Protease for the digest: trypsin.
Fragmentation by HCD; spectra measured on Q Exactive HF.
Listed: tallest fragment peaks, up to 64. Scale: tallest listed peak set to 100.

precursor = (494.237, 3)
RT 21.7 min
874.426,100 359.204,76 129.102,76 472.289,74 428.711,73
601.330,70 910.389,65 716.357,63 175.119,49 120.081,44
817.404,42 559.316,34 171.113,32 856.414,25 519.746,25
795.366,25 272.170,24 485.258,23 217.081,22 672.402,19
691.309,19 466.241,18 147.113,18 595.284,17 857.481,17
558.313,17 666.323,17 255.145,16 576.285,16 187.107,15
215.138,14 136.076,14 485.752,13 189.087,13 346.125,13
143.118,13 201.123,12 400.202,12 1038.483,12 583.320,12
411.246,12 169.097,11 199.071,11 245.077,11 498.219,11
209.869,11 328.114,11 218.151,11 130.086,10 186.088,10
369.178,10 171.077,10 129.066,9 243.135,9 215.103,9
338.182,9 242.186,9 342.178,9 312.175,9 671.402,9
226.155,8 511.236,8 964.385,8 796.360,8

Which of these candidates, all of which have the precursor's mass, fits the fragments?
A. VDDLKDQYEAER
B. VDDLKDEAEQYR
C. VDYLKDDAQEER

B, sequence VDDLKDEAEQYR.

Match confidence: confident
Identified fragments: 136.076 immonium Y; 175.119 y(1); 187.107 a(2); 215.103 b(2); 338.182 y(2); 466.241 y(3); 511.236 y(8)-NH3^2; 519.746 y(8)^2; 576.285 y(9)^2; 595.284 y(4); 666.323 y(5); 691.309 y(11)^2; 795.366 y(6); 910.389 y(7); 1038.483 y(8)